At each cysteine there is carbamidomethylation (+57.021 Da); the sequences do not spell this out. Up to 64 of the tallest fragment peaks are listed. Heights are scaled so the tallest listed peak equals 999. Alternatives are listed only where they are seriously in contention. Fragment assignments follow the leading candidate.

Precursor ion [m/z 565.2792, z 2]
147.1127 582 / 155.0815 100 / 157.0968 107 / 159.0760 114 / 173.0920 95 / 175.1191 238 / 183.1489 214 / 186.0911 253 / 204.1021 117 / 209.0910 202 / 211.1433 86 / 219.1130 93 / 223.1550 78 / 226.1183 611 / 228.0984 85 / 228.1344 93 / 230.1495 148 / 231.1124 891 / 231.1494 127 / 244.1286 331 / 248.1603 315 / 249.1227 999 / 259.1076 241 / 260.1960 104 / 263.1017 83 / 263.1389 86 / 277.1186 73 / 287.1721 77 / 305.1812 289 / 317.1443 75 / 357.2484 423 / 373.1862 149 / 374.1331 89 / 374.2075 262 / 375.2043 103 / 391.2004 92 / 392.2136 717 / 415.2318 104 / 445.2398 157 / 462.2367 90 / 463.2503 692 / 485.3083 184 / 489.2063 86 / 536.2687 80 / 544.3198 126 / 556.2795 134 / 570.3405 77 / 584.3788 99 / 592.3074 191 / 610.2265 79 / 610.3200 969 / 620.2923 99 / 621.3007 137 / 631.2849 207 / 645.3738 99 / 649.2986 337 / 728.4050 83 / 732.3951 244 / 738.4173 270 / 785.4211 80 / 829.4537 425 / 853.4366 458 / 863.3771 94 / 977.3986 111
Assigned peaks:
  147.1127 y1
  159.0760 int(AS)
  219.1130 int(FA)
  230.1495 y2-H2O
  244.1286 int(DK)
  248.1603 y2
  249.1227 a2
  259.1076 b2-H2O
  263.1017 int(FD)
  277.1186 b2
  287.1721 y3-H2O
  305.1812 y3
  317.1443 int(ASGT)
  374.1331 b3-H2O
  374.2075 y4-H2O
  391.2004 int(FDK)
  392.2136 y4
  445.2398 y5-H2O
  462.2367 int(DKFA)
  463.2503 y5
  556.2795 prec-H2O²⁺
  592.3074 y6-H2O
  610.3200 y6
  649.2986 b5-H2O
  738.4173 y7
  853.4366 y8
Top hit: EFDKFASGTK
Confidence: confident
Precursor error: -1.1 ppm | Matched intensity: 55% | Cleavages seen: 8 of 9 | Cleavage: one end was not made by the enzyme

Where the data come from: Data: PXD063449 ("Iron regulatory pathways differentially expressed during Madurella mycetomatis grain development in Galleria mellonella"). The sample originates from Madurella mycetomatis. Experimental condition: strain: MM55; material: mycelia; treatment: iron limitation; time: 7 days; medium: iron-deplete yeast nitrogen base with glucose and glutamine, pH 6.5; extract: SDS lysate, FASP tryptic digest. Enzymatic digestion was performed using trypsin. The instrument was Q Exactive, and the fragmentation method was HCD.